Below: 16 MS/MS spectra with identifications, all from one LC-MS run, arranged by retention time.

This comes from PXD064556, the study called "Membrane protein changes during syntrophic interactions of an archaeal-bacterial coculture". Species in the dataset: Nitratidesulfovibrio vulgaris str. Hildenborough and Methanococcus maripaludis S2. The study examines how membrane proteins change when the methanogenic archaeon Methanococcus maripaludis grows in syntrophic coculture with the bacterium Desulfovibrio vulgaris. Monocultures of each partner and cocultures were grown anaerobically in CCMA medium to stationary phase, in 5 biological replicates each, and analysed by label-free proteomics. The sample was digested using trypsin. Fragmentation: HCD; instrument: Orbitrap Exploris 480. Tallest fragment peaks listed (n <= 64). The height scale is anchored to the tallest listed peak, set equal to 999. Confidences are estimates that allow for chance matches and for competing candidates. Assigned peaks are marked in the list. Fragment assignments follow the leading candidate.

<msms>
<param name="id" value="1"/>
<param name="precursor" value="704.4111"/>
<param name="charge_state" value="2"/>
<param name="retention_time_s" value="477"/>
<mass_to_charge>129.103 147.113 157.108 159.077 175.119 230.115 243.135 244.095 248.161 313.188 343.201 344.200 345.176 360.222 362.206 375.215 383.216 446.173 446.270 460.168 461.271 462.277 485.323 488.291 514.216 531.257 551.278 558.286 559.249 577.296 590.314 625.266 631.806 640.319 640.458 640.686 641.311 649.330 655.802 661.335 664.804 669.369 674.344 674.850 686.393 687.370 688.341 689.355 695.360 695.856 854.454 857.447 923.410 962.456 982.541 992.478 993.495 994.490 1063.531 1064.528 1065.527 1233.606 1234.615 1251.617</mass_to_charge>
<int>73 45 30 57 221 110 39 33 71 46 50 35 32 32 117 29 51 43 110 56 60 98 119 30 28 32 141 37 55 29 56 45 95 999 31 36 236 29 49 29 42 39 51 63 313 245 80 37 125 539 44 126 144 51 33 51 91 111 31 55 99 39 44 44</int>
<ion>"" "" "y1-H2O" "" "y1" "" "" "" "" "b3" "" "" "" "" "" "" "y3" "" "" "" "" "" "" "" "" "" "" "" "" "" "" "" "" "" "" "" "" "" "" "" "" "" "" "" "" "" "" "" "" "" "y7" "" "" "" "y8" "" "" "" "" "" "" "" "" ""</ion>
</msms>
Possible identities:
#1 LAQIKEKVDHAR [90%]
Residues the ladder does not order: L1-Q3, E6-D9, H10-A11

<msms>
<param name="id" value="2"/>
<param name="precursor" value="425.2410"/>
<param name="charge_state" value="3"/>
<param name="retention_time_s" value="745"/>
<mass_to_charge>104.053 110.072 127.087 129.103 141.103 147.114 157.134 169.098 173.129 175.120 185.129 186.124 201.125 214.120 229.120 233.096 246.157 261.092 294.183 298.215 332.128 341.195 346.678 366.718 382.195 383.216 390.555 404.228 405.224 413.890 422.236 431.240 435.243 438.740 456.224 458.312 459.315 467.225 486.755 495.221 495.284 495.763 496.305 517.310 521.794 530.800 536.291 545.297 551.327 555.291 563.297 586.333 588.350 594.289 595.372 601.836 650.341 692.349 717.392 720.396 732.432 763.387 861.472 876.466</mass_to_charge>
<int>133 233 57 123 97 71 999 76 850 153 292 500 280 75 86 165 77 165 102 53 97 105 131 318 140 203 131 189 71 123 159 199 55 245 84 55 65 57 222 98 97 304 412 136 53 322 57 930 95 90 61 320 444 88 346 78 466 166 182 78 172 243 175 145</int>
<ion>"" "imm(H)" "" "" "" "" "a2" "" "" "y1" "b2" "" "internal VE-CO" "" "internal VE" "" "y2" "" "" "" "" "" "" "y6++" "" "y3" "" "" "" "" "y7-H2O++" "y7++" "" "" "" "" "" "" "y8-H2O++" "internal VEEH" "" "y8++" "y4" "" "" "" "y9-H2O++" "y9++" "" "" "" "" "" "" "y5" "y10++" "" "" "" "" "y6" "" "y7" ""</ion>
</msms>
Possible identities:
#1 AIVEEHVLHAR [99%]
Residues the ladder does not order: none

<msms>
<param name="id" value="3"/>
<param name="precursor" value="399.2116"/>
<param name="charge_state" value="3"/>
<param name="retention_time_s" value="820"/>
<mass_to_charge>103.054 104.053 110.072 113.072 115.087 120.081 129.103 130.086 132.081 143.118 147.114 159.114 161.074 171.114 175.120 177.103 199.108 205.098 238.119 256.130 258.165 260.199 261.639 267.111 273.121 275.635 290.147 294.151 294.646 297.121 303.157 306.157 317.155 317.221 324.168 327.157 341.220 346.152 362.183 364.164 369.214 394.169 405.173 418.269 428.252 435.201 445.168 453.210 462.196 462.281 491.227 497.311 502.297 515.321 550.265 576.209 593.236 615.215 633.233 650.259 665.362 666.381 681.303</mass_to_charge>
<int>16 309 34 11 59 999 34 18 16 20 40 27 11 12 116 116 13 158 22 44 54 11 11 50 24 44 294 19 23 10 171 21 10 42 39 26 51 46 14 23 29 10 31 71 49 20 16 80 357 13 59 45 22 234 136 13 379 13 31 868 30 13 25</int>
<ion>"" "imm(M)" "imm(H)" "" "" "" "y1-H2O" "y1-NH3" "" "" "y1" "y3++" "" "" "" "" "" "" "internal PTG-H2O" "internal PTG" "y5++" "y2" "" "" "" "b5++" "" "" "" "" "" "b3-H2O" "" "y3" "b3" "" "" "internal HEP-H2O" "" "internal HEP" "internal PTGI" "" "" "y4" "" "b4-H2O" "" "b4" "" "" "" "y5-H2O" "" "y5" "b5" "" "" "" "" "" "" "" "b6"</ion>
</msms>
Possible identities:
#1 SVHEPMPTGIK [99%]
Residues the ladder does not order: S1-H3
Another precursor seems to contribute: FGMGDDR [z=2] - y1 175.120, b2 205.098, y2 290.147, y3 405.173, y4 462.196, y5 593.236, y6 650.259

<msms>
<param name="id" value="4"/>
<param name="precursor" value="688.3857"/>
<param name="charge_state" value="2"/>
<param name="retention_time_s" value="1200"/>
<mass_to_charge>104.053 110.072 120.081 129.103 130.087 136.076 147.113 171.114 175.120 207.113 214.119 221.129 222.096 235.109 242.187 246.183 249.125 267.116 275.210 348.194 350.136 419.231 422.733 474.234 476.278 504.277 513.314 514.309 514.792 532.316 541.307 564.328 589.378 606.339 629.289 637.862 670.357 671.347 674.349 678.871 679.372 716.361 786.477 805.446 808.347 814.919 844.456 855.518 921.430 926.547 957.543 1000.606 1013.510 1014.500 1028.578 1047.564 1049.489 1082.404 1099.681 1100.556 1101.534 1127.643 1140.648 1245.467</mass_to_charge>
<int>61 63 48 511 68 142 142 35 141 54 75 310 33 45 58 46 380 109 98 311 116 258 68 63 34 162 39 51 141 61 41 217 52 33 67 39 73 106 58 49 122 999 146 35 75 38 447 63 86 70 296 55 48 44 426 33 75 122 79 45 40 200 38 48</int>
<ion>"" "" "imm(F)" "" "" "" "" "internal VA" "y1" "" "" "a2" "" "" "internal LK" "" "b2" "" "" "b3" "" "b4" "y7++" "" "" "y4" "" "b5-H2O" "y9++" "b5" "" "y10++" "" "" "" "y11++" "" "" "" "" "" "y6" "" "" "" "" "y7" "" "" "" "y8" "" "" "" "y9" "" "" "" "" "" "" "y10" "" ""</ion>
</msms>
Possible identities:
#1 TFVALKPDTVER [99%]
Residues the ladder does not order: P7-D8, T9-E11

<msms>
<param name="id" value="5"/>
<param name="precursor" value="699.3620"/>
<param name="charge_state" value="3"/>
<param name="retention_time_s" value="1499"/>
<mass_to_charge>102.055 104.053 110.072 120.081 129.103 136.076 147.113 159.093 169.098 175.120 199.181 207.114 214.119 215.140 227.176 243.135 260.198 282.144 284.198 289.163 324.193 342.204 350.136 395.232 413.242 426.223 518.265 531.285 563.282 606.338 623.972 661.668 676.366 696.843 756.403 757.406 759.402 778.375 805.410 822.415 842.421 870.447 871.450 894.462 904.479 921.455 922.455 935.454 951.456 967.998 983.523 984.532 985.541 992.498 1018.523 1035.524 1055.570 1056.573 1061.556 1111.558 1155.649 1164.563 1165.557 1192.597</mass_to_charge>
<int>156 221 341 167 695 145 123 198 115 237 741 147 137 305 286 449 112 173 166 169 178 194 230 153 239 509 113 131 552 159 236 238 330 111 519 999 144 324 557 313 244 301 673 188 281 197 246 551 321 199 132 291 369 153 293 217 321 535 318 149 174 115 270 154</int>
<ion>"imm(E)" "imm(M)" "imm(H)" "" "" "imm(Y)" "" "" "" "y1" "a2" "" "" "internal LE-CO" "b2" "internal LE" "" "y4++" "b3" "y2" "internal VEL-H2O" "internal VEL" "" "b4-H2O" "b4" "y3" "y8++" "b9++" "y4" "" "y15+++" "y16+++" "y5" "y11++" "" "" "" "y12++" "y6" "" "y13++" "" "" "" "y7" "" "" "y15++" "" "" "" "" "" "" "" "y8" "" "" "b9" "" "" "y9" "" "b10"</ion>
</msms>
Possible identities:
#1 LLGEKYDLEMVELHHNR [99%]
Residues the ladder does not order: D7-L8
Another precursor seems to contribute: AYDVESEGGVAFR [z=2] - b3 350.136, y6 606.338, y8 822.415, y9 951.456, y11 1165.557

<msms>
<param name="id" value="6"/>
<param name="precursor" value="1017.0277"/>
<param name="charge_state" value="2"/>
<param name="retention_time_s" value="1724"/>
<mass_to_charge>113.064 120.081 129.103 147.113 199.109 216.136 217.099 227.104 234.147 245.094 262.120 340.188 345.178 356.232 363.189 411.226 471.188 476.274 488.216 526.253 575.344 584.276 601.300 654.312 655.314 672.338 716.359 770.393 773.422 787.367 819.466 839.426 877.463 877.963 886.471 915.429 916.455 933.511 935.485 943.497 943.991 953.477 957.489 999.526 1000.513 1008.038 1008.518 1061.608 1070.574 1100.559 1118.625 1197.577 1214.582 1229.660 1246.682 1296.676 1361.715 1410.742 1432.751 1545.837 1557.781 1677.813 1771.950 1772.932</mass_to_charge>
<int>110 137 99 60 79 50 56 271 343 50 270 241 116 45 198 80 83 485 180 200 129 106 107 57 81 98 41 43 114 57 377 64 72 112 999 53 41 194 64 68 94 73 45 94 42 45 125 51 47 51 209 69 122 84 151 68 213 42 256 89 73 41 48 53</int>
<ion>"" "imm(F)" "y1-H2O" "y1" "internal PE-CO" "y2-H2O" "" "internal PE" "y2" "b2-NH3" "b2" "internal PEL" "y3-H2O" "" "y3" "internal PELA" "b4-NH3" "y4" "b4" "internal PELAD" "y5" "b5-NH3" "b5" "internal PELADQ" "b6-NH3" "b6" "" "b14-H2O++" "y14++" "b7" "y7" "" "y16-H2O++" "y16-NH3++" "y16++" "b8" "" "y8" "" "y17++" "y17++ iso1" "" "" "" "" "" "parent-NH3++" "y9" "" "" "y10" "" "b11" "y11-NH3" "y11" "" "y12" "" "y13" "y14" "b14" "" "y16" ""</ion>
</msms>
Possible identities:
#1 FNPELADQGKNPFVLESK [99%]
Residues the ladder does not order: P3-E4, P12-F13

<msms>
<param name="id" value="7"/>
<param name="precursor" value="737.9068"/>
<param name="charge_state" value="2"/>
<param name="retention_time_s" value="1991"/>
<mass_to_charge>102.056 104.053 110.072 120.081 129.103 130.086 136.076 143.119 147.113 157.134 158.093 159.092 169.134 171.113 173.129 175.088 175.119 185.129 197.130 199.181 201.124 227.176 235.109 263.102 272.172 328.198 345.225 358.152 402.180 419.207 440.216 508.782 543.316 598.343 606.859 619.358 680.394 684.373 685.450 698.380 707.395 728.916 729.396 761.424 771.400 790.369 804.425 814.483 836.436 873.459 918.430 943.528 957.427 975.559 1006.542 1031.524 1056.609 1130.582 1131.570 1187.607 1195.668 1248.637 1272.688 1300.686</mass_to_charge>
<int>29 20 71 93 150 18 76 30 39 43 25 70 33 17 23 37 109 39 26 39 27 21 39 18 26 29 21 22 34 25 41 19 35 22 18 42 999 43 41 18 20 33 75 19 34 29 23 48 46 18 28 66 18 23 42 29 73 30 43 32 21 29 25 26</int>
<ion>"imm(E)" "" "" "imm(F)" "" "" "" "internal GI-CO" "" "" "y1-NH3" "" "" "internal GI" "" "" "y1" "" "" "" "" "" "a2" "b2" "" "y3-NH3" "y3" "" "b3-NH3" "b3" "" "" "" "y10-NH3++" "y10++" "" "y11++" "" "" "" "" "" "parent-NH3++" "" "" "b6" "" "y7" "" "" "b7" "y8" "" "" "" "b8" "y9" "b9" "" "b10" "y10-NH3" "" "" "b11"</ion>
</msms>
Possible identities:
#1 DFRIEEQLVGIR [99%]
Residues the ladder does not order: none

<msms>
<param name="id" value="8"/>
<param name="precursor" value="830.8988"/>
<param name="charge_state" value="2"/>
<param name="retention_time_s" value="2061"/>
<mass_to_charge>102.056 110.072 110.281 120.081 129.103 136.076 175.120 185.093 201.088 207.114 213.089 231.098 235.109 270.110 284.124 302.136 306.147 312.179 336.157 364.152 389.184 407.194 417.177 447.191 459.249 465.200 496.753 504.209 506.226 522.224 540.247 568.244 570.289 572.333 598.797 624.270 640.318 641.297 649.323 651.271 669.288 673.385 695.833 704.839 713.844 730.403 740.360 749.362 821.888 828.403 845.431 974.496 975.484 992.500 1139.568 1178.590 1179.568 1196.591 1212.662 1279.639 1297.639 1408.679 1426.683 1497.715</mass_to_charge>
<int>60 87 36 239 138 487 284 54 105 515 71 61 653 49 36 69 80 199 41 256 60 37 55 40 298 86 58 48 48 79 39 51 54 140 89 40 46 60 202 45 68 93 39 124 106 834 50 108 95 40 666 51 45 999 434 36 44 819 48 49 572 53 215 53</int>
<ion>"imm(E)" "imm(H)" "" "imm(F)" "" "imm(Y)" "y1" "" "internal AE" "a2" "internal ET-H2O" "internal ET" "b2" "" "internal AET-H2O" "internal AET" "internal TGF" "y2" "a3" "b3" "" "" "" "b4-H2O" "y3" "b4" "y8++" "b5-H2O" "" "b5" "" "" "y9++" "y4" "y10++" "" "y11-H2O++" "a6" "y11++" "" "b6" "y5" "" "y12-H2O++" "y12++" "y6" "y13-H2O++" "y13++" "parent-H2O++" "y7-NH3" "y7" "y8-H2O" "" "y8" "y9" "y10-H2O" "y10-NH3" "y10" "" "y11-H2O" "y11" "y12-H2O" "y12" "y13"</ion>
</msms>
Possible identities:
#1 YAETGFFDGTIFHR [99%]
Residues the ladder does not order: none

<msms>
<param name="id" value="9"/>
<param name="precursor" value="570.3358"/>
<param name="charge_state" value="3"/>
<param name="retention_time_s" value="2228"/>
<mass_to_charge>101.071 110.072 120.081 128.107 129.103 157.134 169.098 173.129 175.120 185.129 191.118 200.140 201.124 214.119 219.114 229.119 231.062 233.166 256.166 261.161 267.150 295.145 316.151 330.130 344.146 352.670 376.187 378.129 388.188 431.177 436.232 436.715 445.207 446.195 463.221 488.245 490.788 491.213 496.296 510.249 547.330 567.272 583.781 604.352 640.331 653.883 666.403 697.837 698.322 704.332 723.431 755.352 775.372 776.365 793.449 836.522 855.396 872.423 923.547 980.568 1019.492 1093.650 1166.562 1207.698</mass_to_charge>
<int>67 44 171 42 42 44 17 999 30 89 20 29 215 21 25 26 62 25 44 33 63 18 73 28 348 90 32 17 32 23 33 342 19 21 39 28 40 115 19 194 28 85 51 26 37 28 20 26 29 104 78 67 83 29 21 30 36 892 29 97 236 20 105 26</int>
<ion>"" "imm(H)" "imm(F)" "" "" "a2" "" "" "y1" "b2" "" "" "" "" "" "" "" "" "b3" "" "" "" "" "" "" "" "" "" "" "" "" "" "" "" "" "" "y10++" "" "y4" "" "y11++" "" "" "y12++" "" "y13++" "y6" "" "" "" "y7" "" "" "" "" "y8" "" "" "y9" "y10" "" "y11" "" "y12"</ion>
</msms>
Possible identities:
#1 LAAFVNLGSLGGLHALR [90%]
Residues the ladder does not order: L1-A2, G12-L13, H14-L16
Another precursor seems to contribute: TVDDLFFPAHMNFR [z=3] - b2 201.124, b3 316.151, b4 431.177, y3 436.232, y4 567.272, y5 704.332, y6 775.372, y7 872.423, y8 1019.492, y9 1166.562

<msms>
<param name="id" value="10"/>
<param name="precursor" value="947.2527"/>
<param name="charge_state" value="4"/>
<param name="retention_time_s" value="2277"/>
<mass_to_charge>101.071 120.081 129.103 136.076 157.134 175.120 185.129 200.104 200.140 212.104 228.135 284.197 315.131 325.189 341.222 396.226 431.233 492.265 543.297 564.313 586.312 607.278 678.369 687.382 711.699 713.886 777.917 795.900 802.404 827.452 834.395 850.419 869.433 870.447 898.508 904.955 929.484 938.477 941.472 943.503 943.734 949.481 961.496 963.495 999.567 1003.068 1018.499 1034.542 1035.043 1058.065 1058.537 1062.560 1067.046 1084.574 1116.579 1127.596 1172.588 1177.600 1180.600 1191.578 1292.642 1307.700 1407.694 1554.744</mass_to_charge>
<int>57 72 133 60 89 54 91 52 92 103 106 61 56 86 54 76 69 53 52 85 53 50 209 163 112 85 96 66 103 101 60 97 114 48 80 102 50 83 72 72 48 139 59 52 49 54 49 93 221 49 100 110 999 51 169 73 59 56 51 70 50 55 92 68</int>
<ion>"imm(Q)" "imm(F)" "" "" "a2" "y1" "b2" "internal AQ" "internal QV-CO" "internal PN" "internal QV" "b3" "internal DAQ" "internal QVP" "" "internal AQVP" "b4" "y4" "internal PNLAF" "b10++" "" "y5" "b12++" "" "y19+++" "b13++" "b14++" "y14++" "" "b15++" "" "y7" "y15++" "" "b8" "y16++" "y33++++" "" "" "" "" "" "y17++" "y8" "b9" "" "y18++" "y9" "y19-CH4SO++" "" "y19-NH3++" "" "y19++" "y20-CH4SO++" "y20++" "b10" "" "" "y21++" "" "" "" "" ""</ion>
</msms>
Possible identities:
#1 ALVM[Oxidation]KPIETQLDAQVPNLAFAEENIAIKDDLM[Oxidation]GR [99%]
Residues the ladder does not order: K5-E8, L11-D12, A21-I25, K28-D29, L31-G33

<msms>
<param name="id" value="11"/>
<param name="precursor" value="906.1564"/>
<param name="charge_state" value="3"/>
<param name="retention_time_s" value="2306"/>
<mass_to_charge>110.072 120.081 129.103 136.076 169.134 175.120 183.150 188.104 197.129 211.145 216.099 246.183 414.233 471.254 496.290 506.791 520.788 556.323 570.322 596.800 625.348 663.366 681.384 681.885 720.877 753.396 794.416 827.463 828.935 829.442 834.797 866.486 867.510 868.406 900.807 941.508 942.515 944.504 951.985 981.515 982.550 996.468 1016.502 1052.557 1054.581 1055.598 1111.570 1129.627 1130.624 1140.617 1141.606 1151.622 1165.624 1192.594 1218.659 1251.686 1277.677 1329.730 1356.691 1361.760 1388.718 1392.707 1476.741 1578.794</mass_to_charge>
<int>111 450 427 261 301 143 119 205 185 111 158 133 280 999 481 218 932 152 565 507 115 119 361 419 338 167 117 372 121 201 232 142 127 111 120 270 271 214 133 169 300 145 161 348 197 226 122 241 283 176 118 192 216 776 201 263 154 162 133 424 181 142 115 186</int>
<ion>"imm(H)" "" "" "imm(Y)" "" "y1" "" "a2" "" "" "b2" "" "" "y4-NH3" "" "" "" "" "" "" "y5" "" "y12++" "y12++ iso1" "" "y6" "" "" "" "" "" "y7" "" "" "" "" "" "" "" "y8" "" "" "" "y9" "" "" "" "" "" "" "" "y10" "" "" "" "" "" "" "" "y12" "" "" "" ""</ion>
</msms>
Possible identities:
#1 NTPVDKGGIGPVGYPLVADIQHELAR [90%]
Residues the ladder does not order: N1-T2, P3-Y14, P15-L16, H22-A25
Another precursor seems to contribute: REPLPPHNVVWDFSVEELQQAKV [z=3] - y2 246.183, b4 496.290, y8 944.504, y11 1277.677, y12 1392.707, y13 1578.794

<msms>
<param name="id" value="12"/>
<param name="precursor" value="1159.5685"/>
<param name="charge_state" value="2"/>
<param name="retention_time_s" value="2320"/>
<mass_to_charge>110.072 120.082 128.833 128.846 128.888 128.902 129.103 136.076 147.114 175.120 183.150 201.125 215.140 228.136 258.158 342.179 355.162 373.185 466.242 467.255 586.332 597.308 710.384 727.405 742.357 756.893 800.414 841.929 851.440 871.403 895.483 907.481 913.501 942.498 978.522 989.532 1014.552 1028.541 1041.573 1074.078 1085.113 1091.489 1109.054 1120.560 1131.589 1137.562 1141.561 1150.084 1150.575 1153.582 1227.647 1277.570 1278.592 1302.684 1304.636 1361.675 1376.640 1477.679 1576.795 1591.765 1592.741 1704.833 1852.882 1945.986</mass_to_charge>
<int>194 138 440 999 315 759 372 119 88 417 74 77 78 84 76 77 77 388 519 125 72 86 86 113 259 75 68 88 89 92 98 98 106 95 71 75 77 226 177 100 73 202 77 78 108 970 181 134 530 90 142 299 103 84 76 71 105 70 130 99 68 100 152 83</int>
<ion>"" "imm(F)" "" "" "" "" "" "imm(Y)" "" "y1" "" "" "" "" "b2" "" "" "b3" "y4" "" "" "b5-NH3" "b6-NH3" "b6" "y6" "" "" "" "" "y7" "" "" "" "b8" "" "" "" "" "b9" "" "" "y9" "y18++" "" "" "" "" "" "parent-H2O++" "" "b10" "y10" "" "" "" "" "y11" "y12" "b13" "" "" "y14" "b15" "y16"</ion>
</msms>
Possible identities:
#1 TRDQLLNTVWGYEFEGYAR [99%]
Residues the ladder does not order: Q4-L5, G11-Y12, F14-E15, G16-A18

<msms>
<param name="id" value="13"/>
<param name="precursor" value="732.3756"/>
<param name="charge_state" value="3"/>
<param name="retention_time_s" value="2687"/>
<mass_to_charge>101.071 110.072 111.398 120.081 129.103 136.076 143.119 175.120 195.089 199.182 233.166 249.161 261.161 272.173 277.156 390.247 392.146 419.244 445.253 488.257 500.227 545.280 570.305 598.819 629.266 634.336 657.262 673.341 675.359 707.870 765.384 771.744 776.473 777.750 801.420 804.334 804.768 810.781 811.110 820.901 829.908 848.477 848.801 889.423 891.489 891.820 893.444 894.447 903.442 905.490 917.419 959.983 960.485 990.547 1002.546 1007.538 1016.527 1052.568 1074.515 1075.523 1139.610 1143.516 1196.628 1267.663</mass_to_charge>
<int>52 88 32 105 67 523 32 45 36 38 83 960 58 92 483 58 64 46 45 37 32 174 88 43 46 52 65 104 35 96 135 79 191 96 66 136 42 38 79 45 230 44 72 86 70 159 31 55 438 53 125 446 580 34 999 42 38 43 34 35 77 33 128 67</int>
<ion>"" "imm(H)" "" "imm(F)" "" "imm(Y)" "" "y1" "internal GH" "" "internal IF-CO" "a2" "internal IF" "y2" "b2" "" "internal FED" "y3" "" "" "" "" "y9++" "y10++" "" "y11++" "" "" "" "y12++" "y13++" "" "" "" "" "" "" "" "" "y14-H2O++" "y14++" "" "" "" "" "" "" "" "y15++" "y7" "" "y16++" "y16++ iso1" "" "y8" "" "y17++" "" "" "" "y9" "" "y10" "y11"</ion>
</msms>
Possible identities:
#1 YIIFEDFAGHPEPFLFPR [99%]
Residues the ladder does not order: E12-L15

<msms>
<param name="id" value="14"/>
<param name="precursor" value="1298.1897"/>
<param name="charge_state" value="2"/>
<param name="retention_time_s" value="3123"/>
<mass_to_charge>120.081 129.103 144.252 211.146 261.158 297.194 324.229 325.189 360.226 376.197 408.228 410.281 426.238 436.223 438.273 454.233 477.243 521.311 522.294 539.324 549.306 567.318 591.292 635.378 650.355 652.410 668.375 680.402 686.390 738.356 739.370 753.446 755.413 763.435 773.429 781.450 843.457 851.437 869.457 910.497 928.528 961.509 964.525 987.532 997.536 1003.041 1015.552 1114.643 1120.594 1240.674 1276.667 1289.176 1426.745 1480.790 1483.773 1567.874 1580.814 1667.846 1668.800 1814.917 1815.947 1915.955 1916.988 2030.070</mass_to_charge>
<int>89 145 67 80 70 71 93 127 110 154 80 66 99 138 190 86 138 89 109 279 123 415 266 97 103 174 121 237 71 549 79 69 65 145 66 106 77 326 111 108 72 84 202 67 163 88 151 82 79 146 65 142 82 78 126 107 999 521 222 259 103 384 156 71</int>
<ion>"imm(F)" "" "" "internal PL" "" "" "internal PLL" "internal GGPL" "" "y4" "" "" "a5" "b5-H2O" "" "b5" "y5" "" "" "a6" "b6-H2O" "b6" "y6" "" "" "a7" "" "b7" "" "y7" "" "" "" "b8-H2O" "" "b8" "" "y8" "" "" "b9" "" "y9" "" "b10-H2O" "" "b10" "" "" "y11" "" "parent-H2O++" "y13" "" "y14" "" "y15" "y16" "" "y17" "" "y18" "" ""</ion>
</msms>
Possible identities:
#1 LEGGPLLTFSPGGEYLLIFNTGSGR [99%]
Residues the ladder does not order: L1-P5, G13-E14, Y15-L16, G22-R25

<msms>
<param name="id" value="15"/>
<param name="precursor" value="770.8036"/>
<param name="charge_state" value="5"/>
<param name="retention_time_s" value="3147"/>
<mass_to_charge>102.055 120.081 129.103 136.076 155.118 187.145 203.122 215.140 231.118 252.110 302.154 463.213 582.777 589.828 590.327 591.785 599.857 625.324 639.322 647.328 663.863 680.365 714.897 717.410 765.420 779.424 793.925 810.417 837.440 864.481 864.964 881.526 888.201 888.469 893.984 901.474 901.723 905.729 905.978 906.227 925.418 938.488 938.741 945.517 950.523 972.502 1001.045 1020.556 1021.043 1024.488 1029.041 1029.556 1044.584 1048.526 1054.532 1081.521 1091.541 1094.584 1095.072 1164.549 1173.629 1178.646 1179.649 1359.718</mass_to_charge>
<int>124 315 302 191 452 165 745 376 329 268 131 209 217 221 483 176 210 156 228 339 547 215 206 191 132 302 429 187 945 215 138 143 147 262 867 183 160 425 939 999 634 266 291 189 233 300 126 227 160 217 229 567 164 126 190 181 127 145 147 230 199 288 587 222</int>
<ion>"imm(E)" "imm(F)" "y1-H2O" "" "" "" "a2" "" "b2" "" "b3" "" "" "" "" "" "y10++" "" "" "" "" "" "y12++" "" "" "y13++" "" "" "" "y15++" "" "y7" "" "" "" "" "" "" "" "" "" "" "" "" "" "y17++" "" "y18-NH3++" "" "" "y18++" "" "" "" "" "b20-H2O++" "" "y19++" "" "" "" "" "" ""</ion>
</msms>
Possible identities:
#1 VMAFIKEADADTIEKMLSEGIETEFGILNKEHIK [90%]
Residues the ladder does not order: V1-M2, F4-K15, S18-E19, G20-I21, T23-E24, F25-I27, L28-K34
Another precursor seems to contribute: NHPLNAYDVGTLLSGGIWEVEVWEKVR [z=4] - b2 252.110, b6 647.328, y5 717.410, b8 925.418, y7 945.517, b9 1024.488, y9 1173.629, y10 1359.718

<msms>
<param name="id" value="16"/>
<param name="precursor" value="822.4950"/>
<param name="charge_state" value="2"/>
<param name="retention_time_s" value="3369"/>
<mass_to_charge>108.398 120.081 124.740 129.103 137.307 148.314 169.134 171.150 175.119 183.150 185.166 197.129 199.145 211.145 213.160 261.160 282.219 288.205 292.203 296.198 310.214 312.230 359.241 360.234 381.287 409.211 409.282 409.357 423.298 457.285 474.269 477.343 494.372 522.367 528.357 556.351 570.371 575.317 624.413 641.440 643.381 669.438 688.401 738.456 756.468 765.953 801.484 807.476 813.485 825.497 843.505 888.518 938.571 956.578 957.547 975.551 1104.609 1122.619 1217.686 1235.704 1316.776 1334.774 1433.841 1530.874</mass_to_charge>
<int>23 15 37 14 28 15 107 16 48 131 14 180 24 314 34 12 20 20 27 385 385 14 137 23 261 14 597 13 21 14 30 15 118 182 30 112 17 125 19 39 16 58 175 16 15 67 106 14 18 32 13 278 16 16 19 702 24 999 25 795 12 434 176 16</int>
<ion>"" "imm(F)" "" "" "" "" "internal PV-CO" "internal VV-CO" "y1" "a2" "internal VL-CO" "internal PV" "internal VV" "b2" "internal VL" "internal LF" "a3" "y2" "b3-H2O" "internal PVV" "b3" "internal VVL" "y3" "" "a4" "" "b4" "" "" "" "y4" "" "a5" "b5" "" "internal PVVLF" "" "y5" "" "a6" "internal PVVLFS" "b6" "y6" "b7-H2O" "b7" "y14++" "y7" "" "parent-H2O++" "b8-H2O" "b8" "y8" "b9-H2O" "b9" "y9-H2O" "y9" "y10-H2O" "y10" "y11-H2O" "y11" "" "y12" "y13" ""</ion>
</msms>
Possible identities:
#1 LPVVLFSSLITDALR [99%]
Residues the ladder does not order: none